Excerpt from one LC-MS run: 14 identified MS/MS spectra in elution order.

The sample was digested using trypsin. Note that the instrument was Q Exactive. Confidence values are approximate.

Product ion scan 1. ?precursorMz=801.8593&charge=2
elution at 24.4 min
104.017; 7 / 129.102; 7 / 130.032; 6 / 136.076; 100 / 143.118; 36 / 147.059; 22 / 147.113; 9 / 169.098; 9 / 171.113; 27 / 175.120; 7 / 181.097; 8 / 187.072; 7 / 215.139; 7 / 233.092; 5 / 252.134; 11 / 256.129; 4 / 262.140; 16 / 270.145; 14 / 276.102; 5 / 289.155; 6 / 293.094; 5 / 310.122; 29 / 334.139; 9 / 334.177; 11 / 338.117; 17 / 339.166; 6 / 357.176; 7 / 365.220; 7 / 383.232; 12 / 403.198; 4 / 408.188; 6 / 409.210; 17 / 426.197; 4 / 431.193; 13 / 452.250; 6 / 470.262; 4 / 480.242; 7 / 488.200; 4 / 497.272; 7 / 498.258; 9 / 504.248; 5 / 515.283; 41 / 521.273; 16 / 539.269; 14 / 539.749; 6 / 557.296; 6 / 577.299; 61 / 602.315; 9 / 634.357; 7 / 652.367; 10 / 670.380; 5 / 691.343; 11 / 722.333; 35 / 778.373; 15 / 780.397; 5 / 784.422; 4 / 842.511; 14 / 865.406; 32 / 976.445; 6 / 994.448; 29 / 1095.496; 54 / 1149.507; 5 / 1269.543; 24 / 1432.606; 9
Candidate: AVYC(+71.04)TESSNPAFDK, near certain
Peak annotations: 129.102 (y1-18); 136.076 (imm. Y); 143.118 (a2); 147.113 (y1); 169.098 (PA internal); 171.113 (b2); 262.140 (y2); 276.102 (C(+71.04)T internal); 310.122 (YC(+71.04)-28 internal); 334.139 (AFD internal); 334.177 (b3); 338.117 (YC(+71.04) internal); 409.210 (y3); 431.193 (PAFD internal); 480.242 (y4); 577.299 (y5); 691.343 (y6); 778.373 (y7); 865.406 (y8); 976.445 (y9-18); 994.448 (y9); 1095.496 (y10); 1269.543 (y11); 1432.606 (y12)

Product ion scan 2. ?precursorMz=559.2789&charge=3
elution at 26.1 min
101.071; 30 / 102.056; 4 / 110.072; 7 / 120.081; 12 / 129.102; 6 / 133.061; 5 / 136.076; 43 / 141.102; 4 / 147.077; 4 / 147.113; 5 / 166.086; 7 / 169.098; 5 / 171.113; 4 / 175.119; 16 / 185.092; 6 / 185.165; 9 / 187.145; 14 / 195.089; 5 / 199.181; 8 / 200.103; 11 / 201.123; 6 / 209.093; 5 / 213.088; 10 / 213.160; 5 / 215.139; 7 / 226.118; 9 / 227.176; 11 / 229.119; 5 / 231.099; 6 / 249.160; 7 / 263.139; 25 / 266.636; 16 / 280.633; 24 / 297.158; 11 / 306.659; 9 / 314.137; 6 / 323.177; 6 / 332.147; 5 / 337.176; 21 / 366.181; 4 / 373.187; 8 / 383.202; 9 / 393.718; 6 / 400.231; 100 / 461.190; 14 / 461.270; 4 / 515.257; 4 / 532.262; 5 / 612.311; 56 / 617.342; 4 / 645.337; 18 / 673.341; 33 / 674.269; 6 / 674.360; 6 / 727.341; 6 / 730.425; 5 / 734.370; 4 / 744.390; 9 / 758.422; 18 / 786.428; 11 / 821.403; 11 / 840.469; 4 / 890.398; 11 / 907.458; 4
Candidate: HGHEVLLYDPDPQR, near certain
Peak annotations: 101.071 (imm. Q); 102.056 (imm. E); 110.072 (imm. H); 136.076 (imm. Y); 175.119 (y1); 185.092 (DP-28 internal); 185.165 (VL-28 internal); 195.089 (b2); 199.181 (LL-28 internal); 201.123 (EV-28 internal); 213.088 (DP internal); 213.160 (VL internal); 226.118 (PQ internal); 227.176 (LL internal); 229.119 (EV internal); 231.099 (b4^2); 280.633 (b5^2); 306.659 (y5^2); 314.137 (b3-18); 332.147 (b3); 337.176 (b6^2); 366.181 (HEV internal); 383.202 (y3-17); 393.718 (b7^2); 400.231 (y3); 461.190 (b4); 515.257 (y4); 612.311 (y5); 673.341 (b6); 727.341 (y6); 786.428 (b7); 890.398 (y7)

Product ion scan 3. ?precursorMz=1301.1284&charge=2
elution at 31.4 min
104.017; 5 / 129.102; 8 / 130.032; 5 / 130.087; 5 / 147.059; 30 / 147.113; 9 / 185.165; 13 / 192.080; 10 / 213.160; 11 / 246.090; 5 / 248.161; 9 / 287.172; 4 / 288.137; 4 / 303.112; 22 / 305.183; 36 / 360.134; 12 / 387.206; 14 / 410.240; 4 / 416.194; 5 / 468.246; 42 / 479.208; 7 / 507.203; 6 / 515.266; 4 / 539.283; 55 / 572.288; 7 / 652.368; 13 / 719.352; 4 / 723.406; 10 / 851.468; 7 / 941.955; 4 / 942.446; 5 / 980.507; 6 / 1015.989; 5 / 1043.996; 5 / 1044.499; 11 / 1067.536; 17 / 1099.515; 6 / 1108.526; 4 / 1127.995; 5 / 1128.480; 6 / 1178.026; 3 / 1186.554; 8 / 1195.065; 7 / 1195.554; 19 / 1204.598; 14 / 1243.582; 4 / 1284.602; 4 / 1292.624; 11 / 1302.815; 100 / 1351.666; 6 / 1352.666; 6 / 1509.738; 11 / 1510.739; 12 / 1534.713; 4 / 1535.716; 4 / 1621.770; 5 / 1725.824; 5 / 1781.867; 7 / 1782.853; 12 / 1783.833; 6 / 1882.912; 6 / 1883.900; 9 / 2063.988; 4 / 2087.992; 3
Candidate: VIC(+71.04)QGFTGSQGTFHSEQAIAYGTK, near certain
Peak annotations: 129.102 (y1-18); 130.087 (y1-17); 147.113 (y1); 185.165 (a2); 213.160 (b2); 248.161 (y2); 287.172 (y3-18); 288.137 (IC(+71.04) internal); 303.112 (C(+71.04)Q internal); 305.183 (y3); 360.134 (C(+71.04)QG internal); 387.206 (b3); 416.194 (IC(+71.04)Q internal); 468.246 (y4); 507.203 (C(+71.04)QGF internal); 515.266 (b4); 539.283 (y5); 572.288 (b5); 652.368 (y6); 719.352 (b6); 723.406 (y7); 851.468 (y8); 941.955 (y18^2); 980.507 (y9); 1043.996 (y20^2); 1044.499 (y20^2 13C); 1067.536 (y10); 1099.515 (y21-17^2); 1204.598 (y11); 1292.624 (precursor-17^2); 1351.666 (y12); 1352.666 (y12 13C); 1509.738 (y14); 1510.739 (y14 13C); 1534.713 (b14); 1535.716 (b14 13C); 1882.912 (y18); 1883.900 (y18 13C)

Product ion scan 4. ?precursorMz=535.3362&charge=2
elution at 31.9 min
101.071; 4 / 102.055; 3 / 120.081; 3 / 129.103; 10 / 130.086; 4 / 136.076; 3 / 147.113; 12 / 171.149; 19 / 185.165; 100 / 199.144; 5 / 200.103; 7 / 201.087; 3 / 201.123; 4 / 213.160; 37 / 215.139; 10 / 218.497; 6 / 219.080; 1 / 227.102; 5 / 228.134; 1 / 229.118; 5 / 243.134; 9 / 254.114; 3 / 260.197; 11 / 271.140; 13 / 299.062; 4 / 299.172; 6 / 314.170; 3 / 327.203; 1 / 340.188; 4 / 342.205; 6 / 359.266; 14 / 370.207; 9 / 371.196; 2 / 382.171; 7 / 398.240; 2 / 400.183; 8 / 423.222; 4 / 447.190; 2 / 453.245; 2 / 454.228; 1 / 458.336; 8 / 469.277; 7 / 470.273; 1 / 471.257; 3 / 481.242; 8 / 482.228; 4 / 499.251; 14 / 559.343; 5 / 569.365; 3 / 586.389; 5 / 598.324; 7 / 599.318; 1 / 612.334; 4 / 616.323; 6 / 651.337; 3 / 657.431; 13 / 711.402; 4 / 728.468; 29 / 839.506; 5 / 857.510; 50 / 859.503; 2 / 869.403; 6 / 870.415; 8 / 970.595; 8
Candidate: VLEAAQVVLK, near certain
Peak annotations: 101.071 (imm. Q); 102.055 (imm. E); 129.103 (y1-18); 130.086 (y1-17); 147.113 (y1); 171.149 (VV-28 internal); 185.165 (a2); 199.144 (VV internal); 200.103 (AQ internal); 201.087 (EA internal); 213.160 (b2); 215.139 (LE-28 internal); 228.134 (QV internal); 243.134 (LE internal); 260.197 (y2); 271.140 (AAQ internal); 299.172 (AQV internal); 314.170 (LEA internal); 327.203 (QVV internal); 342.205 (b3); 359.266 (y3); 370.207 (AAQV internal); 398.240 (AQVV internal); 400.183 (EAAQ internal); 458.336 (y4); 569.365 (y5-17); 586.389 (y5); 612.334 (b6); 657.431 (y6); 711.402 (b7); 728.468 (y7); 839.506 (y8-18); 857.510 (y8); 970.595 (y9)

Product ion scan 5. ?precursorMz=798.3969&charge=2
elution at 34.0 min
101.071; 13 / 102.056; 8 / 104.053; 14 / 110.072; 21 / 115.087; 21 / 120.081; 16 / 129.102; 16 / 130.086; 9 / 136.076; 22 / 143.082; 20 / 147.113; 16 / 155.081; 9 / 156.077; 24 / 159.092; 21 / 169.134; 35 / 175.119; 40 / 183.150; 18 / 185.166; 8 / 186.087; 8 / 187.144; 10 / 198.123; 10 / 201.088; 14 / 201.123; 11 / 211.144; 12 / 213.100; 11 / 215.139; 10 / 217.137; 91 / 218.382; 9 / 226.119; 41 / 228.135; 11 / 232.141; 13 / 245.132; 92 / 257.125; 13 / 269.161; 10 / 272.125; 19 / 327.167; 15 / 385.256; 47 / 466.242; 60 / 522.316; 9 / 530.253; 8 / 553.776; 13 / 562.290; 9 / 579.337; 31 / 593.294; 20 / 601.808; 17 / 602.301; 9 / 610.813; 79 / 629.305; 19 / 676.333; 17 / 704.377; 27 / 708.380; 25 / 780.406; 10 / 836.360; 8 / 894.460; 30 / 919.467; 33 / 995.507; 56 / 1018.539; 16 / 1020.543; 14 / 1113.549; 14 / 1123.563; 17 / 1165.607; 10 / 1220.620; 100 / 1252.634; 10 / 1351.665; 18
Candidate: IMMPQTWEGHPLR, near certain
Peak annotations: 101.071 (imm. Q); 102.056 (imm. E); 104.053 (imm. M); 110.072 (imm. H); 159.092 (imm. W); 175.119 (y1); 183.150 (PL-28 internal); 198.123 (PQ-28 internal); 211.144 (PL internal); 217.137 (a2); 226.119 (PQ internal); 245.132 (b2); 327.167 (PQT internal); 385.256 (y3); 522.316 (y4); 553.776 (y9-17^2); 562.290 (y9^2); 579.337 (y5); 601.808 (y10-18^2); 602.301 (y10-17^2); 610.813 (y10^2); 676.333 (y11^2); 708.380 (y6); 894.460 (y7); 995.507 (y8); 1123.563 (y9); 1220.620 (y10); 1351.665 (y11)

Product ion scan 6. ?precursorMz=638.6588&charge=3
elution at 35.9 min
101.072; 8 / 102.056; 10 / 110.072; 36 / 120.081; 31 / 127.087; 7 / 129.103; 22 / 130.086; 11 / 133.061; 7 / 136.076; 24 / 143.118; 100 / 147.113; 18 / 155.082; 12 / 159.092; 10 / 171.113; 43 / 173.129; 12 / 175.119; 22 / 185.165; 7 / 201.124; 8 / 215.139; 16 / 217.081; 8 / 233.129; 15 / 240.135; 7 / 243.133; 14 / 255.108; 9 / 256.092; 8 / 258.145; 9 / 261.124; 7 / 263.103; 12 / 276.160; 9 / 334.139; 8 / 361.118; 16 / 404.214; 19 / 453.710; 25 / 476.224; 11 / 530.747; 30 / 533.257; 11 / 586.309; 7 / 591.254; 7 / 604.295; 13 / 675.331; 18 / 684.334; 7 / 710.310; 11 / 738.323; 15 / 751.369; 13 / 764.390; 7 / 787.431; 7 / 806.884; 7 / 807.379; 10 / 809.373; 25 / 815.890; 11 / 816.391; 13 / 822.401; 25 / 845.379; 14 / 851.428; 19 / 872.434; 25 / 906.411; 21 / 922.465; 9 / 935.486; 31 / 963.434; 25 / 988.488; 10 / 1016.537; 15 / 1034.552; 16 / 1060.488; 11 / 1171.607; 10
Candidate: AVLENSEHVLFAAEGAEK, near certain
Peak annotations: 102.056 (imm. E); 110.072 (imm. H); 120.081 (imm. F); 129.103 (y1-18); 130.086 (y1-17); 143.118 (a2); 147.113 (y1); 171.113 (b2); 215.139 (LE-28 internal); 217.081 (SE internal); 243.133 (LE internal); 258.145 (y2-18); 404.214 (y4); 533.257 (y5); 586.309 (y11^2); 604.295 (y6); 675.331 (y7); 751.369 (y14^2); 806.884 (y15-18^2); 807.379 (y15-17^2); 815.890 (y15^2); 816.391 (y15^2 13C); 822.401 (y8); 872.434 (y16^2); 935.486 (y9); 1016.537 (y10-18); 1034.552 (y10); 1171.607 (y11)

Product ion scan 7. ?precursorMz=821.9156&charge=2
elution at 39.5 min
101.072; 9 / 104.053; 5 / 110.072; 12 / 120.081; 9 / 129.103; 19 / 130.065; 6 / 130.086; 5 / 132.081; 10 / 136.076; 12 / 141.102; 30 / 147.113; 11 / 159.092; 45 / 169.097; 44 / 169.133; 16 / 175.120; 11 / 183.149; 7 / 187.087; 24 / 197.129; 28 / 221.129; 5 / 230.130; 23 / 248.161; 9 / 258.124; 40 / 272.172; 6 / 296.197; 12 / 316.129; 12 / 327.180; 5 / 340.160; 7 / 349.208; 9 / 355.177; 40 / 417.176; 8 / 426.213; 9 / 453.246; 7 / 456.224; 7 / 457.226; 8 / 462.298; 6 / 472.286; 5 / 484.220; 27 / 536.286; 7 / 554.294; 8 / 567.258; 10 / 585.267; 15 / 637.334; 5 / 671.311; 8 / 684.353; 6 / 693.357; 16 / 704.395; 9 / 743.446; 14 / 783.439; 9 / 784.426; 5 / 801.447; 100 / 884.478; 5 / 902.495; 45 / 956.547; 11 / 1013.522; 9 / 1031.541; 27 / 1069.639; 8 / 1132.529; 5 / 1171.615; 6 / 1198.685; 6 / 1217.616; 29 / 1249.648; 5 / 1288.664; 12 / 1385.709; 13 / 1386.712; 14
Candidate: AWPAWETPGGQLTTK, near certain
Peak annotations: 101.072 (imm. Q); 129.103 (y1-18); 130.086 (y1-17); 141.102 (PA-28 internal); 147.113 (y1); 159.092 (imm. W); 169.097 (PA internal); 230.130 (a2); 248.161 (y2); 258.124 (b2); 316.129 (WE internal); 327.180 (a3); 340.160 (PGGQ internal); 349.208 (y3); 355.177 (b3); 417.176 (WET internal); 426.213 (b4); 453.246 (PGGQL internal); 462.298 (y4); 484.220 (PAWE internal); 554.294 (PGGQLT internal); 585.267 (PAWET internal); 684.353 (y13-18^2); 693.357 (y13^2); 704.395 (y7); 783.439 (y8-18); 784.426 (y8-17); 801.447 (y8); 884.478 (y9-18); 902.495 (y9); 1013.522 (y10-18); 1031.541 (y10); 1217.616 (y11); 1288.664 (y12); 1385.709 (y13); 1386.712 (y13 13C)

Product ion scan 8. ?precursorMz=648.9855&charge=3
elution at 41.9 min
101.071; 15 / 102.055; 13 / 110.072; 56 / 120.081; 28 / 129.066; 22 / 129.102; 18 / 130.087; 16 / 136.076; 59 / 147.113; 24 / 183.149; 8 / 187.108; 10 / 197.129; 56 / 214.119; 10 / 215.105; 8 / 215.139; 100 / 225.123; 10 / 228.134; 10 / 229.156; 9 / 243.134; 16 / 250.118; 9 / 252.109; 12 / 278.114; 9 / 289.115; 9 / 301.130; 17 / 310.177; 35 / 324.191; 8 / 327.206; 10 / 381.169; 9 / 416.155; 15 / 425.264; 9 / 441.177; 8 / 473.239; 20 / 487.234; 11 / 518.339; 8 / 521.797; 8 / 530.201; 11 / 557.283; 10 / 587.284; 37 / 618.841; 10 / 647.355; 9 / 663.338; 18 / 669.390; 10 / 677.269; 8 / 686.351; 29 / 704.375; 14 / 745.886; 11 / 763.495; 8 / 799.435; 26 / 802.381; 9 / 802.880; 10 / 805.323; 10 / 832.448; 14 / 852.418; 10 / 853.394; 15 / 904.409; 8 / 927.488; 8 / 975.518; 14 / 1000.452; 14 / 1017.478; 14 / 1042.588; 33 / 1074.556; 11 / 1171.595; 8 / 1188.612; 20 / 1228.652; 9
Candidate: EIVDYHNFQLVNYYK, very likely
Peak annotations: 101.071 (imm. Q); 102.055 (a1); 110.072 (imm. H); 120.081 (imm. F); 129.102 (y1-18); 130.087 (y1-17); 136.076 (imm. Y); 147.113 (y1); 214.119 (VN internal); 215.139 (a2); 225.123 (b2-18); 243.134 (b2); 250.118 (NY-28 internal); 252.109 (HN internal); 278.114 (NY internal); 301.130 (YH internal); 310.177 (y2); 324.191 (b3-18); 327.206 (LVN internal); 416.155 (DYH internal); 441.177 (NYY internal); 473.239 (y3); 530.201 (DYHN internal); 587.284 (y4); 663.338 (y10^2); 686.351 (y5); 799.435 (y6); 802.381 (y12^2); 802.880 (y12^2 13C); 927.488 (y7); 1000.452 (b8-18); 1074.556 (y8); 1188.612 (y9)

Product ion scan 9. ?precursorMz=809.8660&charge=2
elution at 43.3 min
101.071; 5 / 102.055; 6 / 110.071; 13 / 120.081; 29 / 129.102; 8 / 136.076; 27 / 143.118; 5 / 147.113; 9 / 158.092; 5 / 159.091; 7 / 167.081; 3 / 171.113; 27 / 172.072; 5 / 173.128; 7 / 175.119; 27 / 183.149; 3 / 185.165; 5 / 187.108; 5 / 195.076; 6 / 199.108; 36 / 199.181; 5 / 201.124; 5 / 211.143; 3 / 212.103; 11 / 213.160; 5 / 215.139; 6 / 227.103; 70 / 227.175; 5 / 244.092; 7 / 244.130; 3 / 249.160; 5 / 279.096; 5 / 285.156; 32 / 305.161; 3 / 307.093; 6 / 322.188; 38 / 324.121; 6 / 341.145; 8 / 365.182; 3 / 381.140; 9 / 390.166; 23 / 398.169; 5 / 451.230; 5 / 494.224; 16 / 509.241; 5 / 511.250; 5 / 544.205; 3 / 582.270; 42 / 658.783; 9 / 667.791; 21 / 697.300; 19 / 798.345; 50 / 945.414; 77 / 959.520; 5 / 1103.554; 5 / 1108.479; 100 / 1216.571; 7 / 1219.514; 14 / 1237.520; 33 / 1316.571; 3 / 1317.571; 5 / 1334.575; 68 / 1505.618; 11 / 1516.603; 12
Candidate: IGNPEYFTDMEFR, near certain
Peak annotations: 102.055 (imm. E); 120.081 (imm. F); 136.076 (imm. Y); 143.118 (a2); 158.092 (y1-17); 171.113 (b2); 172.072 (GN internal); 175.119 (y1); 199.108 (PE-28 internal); 212.103 (NP internal); 227.103 (PE internal); 285.156 (b3); 305.161 (y2-17); 322.188 (y2); 341.145 (NPE internal); 365.182 (b4-17); 390.166 (PEY internal); 398.169 (GNPE internal); 451.230 (y3); 494.224 (b5-17); 511.250 (b5); 582.270 (y4); 658.783 (y10-18^2); 667.791 (y10^2); 697.300 (y5); 798.345 (y6); 945.414 (y7); 1108.479 (y8); 1219.514 (y9-18); 1237.520 (y9); 1316.571 (y10-18); 1334.575 (y10)

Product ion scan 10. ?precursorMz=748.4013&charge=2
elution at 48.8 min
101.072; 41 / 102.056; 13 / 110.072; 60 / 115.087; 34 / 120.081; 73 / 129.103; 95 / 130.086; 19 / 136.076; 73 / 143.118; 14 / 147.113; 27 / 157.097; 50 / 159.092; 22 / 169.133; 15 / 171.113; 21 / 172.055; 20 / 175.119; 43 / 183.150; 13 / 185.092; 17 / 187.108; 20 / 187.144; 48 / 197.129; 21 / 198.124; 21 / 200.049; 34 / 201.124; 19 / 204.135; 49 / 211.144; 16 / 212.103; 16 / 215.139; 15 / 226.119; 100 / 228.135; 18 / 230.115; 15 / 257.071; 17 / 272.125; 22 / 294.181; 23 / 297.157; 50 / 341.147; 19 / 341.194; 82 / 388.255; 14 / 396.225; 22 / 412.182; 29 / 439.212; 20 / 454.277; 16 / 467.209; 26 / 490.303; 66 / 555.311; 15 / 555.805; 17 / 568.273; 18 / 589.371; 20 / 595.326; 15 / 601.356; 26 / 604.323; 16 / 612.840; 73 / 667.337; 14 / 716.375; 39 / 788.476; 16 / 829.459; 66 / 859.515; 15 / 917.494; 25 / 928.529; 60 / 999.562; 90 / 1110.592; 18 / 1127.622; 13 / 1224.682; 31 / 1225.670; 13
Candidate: GVDPQAVLDFIHGK, near certain
Peak annotations: 101.072 (imm. Q); 110.072 (imm. H); 120.081 (imm. F); 129.103 (a2); 130.086 (y1-17); 143.118 (AV-28 internal); 147.113 (y1); 157.097 (b2); 171.113 (AV internal); 187.108 (y2-17); 198.124 (PQ-28 internal); 204.135 (y2); 226.119 (PQ internal); 272.125 (b3); 297.157 (PQA internal); 341.147 (DPQ internal); 341.194 (y3); 396.225 (PQAV internal); 412.182 (DPQA internal); 454.277 (y4); 555.311 (y10-18^2); 555.805 (y10-17^2); 568.273 (b6); 604.323 (y11-17^2); 612.840 (y11^2); 667.337 (b7); 716.375 (y6); 829.459 (y7); 928.529 (y8); 999.562 (y9); 1110.592 (y10-17); 1127.622 (y10); 1224.682 (y11)

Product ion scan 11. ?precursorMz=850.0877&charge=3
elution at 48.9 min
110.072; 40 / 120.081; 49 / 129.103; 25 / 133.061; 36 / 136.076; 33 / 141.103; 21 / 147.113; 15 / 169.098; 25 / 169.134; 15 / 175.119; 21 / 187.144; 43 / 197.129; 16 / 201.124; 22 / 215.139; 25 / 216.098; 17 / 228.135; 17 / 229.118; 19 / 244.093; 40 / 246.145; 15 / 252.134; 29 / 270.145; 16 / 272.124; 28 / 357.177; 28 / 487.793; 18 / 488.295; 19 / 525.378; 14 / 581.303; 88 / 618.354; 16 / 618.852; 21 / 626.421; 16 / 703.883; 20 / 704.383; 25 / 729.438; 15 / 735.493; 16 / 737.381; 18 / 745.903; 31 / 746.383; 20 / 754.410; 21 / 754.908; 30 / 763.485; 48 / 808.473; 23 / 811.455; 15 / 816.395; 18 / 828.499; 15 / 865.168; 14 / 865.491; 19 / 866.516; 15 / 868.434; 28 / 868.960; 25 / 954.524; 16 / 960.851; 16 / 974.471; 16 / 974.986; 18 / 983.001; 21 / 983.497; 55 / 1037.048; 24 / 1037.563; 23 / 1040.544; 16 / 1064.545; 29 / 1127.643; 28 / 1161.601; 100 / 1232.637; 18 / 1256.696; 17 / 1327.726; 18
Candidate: NELSSVDGC(+71.04)GVAIAPPVMYLDQAK, very likely
Peak annotations: 129.103 (y1-18); 136.076 (imm. Y); 147.113 (y1); 201.124 (y2-17); 216.098 (a2); 228.135 (GVA internal); 244.093 (b2); 272.124 (VDG internal); 357.177 (b3); 581.303 (y10^2); 737.381 (y6); 1064.545 (y9); 1161.601 (y10); 1232.637 (y11)

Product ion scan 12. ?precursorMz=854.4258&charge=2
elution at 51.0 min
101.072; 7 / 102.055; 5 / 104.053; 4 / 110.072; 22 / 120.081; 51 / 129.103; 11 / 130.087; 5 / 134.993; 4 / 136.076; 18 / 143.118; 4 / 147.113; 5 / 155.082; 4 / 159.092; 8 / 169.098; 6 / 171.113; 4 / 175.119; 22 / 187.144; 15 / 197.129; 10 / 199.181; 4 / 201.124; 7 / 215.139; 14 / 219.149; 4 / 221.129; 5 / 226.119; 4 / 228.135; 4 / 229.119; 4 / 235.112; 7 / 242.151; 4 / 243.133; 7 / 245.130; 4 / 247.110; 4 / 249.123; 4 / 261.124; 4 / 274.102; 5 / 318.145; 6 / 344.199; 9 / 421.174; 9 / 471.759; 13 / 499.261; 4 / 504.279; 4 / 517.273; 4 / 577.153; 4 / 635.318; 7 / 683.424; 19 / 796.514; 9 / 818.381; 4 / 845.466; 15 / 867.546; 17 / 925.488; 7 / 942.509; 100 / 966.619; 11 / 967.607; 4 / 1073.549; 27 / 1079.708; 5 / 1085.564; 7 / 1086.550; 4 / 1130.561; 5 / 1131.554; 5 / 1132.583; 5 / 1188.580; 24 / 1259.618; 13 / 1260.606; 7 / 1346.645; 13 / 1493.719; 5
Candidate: LTFSADMPPLMSIER, near certain
Peak annotations: 102.055 (imm. E); 104.053 (imm. M); 120.081 (imm. F); 175.119 (y1); 187.144 (a2); 197.129 (b2-18); 201.124 (SI internal); 215.139 (b2); 221.129 (TF-28 internal); 243.133 (IE internal); 245.130 (LM internal); 249.123 (TF internal); 274.102 (SAD internal); 344.199 (b3-18); 421.174 (FSAD internal); 471.759 (y8^2); 504.279 (y4); 635.318 (y5); 845.466 (y7); 925.488 (y8-17); 942.509 (y8); 1188.580 (y10); 1259.618 (y11); 1346.645 (y12); 1493.719 (y13)

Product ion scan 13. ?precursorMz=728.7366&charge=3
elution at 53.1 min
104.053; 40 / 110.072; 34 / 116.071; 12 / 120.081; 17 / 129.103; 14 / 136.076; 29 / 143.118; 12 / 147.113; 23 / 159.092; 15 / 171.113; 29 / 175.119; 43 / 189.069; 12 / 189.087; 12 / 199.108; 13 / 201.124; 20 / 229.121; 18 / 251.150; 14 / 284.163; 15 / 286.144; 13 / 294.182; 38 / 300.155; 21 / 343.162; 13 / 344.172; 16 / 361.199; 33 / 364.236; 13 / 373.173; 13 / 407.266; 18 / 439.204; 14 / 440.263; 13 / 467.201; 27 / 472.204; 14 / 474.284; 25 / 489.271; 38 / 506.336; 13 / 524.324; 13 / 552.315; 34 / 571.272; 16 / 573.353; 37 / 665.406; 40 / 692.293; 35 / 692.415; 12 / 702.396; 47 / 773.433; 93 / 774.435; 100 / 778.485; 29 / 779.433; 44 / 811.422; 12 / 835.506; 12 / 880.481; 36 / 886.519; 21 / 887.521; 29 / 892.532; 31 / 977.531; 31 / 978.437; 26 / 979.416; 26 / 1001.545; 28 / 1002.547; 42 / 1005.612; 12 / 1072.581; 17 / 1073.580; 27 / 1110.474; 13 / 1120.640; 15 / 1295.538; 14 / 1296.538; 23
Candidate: STLLHLLGGLDSPTSGEVIFK, near certain
Peak annotations: 110.072 (imm. H); 120.081 (imm. F); 129.103 (y1-18); 147.113 (y1); 189.087 (b2); 284.163 (b3-18); 294.182 (y2); 343.162 (GGLD internal); 364.236 (LLH internal); 373.173 (GLDS internal); 407.266 (y3); 472.204 (PTSGE internal); 489.271 (y9^2); 506.336 (y4); 524.324 (a5); 552.315 (b5); 571.272 (PTSGEV internal); 665.406 (b6); 778.485 (b7); 779.433 (y7); 835.506 (b8); 880.481 (y8); 892.532 (b9); 977.531 (y9); 1005.612 (b10); 1120.640 (b11)
Further peaks fit a co-eluting peptide: ANSGHPGAPMGMADIAEVLWR (3+, m/z 727.35): 175.119 (y1); 361.199 (y2); 467.201 (b5); 474.284 (y3); 573.353 (y4); 702.396 (y5); 773.433 (y6); 886.519 (y7); 1001.545 (y8); 1072.581 (y9)

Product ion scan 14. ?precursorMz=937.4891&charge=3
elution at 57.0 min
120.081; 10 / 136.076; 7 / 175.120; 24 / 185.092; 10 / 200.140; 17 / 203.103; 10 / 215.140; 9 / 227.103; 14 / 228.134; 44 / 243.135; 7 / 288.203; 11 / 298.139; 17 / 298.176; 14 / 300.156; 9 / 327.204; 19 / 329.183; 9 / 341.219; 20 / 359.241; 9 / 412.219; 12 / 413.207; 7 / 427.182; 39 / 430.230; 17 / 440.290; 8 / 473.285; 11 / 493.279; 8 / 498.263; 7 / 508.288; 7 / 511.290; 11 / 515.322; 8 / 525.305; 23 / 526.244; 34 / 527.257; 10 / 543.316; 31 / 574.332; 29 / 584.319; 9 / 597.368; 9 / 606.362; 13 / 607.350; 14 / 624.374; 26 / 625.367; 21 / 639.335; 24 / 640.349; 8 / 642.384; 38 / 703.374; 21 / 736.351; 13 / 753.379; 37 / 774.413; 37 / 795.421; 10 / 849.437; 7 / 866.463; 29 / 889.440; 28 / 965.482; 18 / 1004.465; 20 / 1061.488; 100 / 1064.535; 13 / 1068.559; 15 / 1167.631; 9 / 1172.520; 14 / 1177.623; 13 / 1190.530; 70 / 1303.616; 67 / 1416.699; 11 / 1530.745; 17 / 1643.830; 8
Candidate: TTINLVPEAEVLNILEGDDAETNALR, near certain
Peak annotations: 175.120 (y1); 185.092 (b2-18); 200.140 (IN-28 internal); 203.103 (b2); 215.140 (TI internal); 227.103 (PE internal); 228.134 (IN internal); 243.135 (LE internal); 288.203 (y2); 298.139 (PEA internal); 298.176 (b3-18); 300.156 (AEV internal); 327.204 (NLV internal); 329.183 (TIN internal); 341.219 (INL internal); 359.241 (y3); 412.219 (b4-18); 413.207 (b4-17); 427.182 (PEAE internal); 430.230 (b4); 440.290 (INLV internal); 473.285 (y4); 515.322 (a5); 525.305 (b5-18); 543.316 (b5); 574.332 (y5); 624.374 (b6-18); 639.335 (PEAEVL internal); 642.384 (b6); 703.374 (y6); 774.413 (y7); 889.440 (y8); 1004.465 (y9); 1061.488 (y10); 1068.559 (b10); 1167.631 (b11); 1172.520 (y11-18); 1190.530 (y11); 1303.616 (y12); 1416.699 (y13); 1530.745 (y14); 1643.830 (y15)